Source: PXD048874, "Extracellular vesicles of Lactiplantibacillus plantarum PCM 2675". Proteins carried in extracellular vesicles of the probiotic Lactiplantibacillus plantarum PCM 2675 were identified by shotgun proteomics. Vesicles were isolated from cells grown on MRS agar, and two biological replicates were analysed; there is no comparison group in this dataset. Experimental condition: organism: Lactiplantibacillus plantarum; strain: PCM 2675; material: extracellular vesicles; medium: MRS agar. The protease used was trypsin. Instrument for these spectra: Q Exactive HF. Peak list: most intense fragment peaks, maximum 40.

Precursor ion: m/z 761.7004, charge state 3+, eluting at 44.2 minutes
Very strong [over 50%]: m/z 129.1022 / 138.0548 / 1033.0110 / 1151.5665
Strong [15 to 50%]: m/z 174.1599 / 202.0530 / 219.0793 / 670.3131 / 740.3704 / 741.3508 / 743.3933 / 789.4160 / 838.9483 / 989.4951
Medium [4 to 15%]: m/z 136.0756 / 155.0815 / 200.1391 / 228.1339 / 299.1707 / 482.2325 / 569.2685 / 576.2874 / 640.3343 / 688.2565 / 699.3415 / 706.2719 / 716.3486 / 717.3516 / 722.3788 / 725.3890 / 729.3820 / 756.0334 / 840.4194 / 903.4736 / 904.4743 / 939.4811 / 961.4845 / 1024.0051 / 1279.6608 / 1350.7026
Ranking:
1) AM(ox)SGDEVGAVAKPDVVATSGSYR, 0.99
Mods: oxidation on M2
Elemental formula: C95H155N27O36S
Monoisotopic mass: 2282.0849 Da
Intensity explained: 64%
Bonds covered: 15 of 22
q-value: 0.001
Stretches of unproven order: A1-M2, G4-D5, G8-A9, P13-D14, G20-R23
Ions assigned: 136.0756 immonium Y, 155.0815 b2-CH4SO, 200.1391 AK internal, 219.0793 b2, 228.1339 VGA internal, 299.1707 GAVA internal, 482.2325 y4, 569.2685 y5, 576.2874 y11++, 640.3343 y12++, 670.3131 y6, 688.2565 b7-H2O, 706.2719 b7, 725.3890 y14++, 740.3704 p-CH4SO+++, 741.3508 y7, 789.4160 y16++, 838.9483 y17++, 840.4194 y8, 903.4736 y18++, 939.4811 y9, 989.4951 y20++, 1024.0051 y21-H2O++, 1033.0110 y21++, 1151.5665 y11, 1279.6608 y12, 1350.7026 y13